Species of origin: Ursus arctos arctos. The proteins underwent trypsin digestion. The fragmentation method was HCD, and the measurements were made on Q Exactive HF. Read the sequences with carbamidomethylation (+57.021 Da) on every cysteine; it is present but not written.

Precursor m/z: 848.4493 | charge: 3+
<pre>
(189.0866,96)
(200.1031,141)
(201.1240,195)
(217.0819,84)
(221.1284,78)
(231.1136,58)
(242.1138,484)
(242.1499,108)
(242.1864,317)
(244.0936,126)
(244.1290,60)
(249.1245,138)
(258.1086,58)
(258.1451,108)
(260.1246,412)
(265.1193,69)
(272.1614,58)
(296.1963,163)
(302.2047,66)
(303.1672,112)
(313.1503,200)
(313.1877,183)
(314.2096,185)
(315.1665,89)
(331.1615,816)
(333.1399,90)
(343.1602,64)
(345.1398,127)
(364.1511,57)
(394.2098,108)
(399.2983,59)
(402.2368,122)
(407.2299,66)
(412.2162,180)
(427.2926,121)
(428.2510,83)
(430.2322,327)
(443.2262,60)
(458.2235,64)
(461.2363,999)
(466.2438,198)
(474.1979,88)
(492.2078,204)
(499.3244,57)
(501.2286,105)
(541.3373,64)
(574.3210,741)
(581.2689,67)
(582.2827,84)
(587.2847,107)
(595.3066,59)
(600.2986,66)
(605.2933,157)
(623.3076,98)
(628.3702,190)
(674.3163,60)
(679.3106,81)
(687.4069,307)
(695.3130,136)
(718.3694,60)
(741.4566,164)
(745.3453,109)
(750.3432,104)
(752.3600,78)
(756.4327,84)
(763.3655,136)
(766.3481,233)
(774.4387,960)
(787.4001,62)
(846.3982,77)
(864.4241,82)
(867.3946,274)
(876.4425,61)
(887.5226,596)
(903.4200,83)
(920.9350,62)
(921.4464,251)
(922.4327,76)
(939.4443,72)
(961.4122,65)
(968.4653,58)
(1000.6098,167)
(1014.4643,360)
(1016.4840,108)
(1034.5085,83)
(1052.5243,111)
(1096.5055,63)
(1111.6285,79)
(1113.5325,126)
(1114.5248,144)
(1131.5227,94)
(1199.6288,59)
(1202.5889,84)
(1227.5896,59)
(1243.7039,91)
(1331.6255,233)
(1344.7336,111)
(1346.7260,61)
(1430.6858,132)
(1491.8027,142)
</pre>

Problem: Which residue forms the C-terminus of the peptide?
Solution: Residue: glutamine (Q).

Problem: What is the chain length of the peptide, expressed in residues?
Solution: Residues: 24.

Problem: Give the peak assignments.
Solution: 189.09: b2, 217.08: int TD, 221.13: int FT-CO, 231.11: int FT-H2O, 242.11: b3-H2O, 242.15: int QL, 242.19: int LK, 244.09: int DQ, 244.13: int TAA, 249.12: int FT, 258.11: y2-H2O, 260.12: b3, 265.12: int TY, 272.16: int TGI, 296.20: int LLS-H2O, 303.17: a4, 313.15: b4-H2O, 314.21: int LLS, 315.17: int KGE, 331.16: b4, 333.14: y3, 345.14: int TDQ, 364.15: int FTD, 402.24: a5, 412.22: b5-H2O, 427.29: int LLSI, 428.25: int LKGE, 430.23: b5, 443.23: y4-H2O, 458.22: int TDQL, 461.24: y4, 492.21: int FTDQ, 574.32: y5, 600.30: b7-H2O, 687.41: y6, 756.43: y7-H2O, 763.37: b8-H2O, 774.44: y7, 864.42: b9-H2O, 887.52: y8, 921.45: b10-H2O, 939.44: b10, 1000.61: y9, 1034.51: b11-H2O, 1052.52: b11, 1111.63: y10-NH3, 1243.70: y11, 1344.73: y12, 1491.80: y13

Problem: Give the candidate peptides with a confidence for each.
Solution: STAAVSTYTGIFTDQLLSILKGEQ (99%)
Apparently also in the isolation window: SLGISPFHEYAEVVFTANDSGFR, charge 3, m/z 848.41; its peaks: 201.12: b2, 258.15: b3, 466.24: y4, 581.27: y5, 695.31: y6, 766.35: y7, 867.39: y8, 1014.46: y9, 1113.53: y10, 1202.59: b11, 1331.63: b12